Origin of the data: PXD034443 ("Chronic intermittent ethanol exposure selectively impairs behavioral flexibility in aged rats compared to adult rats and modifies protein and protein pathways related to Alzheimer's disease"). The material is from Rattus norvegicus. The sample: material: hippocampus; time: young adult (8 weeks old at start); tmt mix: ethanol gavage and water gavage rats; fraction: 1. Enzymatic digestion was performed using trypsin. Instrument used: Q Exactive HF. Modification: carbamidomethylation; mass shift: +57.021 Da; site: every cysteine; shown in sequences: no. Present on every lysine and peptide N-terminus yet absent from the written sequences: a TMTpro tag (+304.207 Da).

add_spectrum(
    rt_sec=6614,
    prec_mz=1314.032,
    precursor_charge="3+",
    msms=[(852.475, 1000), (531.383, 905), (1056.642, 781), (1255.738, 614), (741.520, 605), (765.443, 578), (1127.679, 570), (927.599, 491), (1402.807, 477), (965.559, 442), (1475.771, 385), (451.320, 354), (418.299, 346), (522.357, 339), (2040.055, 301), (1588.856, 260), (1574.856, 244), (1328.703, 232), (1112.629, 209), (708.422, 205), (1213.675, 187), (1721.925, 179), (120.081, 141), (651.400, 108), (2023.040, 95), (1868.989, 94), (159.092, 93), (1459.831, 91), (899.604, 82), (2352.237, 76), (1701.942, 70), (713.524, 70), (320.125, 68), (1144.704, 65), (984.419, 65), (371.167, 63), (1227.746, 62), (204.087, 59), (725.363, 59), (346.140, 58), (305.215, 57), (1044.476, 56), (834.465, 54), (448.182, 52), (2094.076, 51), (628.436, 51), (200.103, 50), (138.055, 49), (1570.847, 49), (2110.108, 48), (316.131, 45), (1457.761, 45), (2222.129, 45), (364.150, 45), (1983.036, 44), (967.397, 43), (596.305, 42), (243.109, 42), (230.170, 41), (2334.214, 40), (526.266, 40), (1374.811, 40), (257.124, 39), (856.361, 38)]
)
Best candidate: LLPLWEAQFGDFFNGAQIIFDTFISGGEAK
How sure: 99%
Next best: nothing close
PTMs: only the fixed ones | Molecular formula: C175[13C]14H277N37[15N]4O50 | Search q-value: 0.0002 | From protein: 2-oxoadipate dehydrogenase complex component E1 (Dhtkd1, Q4KLP0) | Protein positions: 657-686 | Protein's organism: Rattus norvegicus | Order not fixed by the main ion series: A16-Q17
Fragment assignments: 451.320 -> y1 | 522.357 -> y2 | 651.400 -> y3 | 708.422 -> y4 | 765.443 -> y5 | 852.475 -> y6 | 965.559 -> y7 | 1112.629 -> y8 | 1213.675 -> y9 | 1328.703 -> y10 | 1475.771 -> y11 | 1588.856 -> y12 | 1701.942 -> y13 | 418.299 -> b1 | 531.383 -> b2 | 628.436 -> b3 | 741.520 -> b4 | 927.599 -> b5 | 1056.642 -> b6 | 1127.679 -> b7 | 1255.738 -> b8 | 1402.807 -> b9 | 1459.831 -> b10 | 1574.856 -> b11 | 1721.925 -> b12 | 1868.989 -> b13 | 1983.036 -> b14 | 2040.055 -> b15 | 2352.237 -> b18 | 834.465 -> y6-H2O | 1457.761 -> y11-H2O | 1570.847 -> y12-H2O | 2023.040 -> b15-NH3 | 2094.076 -> b16-NH3 | 2222.129 -> b17-NH3 | 2334.214 -> b18-H2O | 713.524 -> a4 | 899.604 -> a5 | 1227.746 -> a8 | 1374.811 -> a9 | 200.103 -> int(AQ) | 243.109 -> int(NGA) | 257.124 -> int(GAQ) | 316.131 -> int(WE) | 320.125 -> int(FGD) | 346.140 -> int(FDT-H2O) | 364.150 -> int(FDT) | 371.167 -> int(NGAQ) | 448.182 -> int(QFGD) | 526.266 -> int(PLWE) | 725.363 -> int(PLWEAQ) | 120.081 -> imm F | 159.092 -> imm W | 305.215 -> intact tag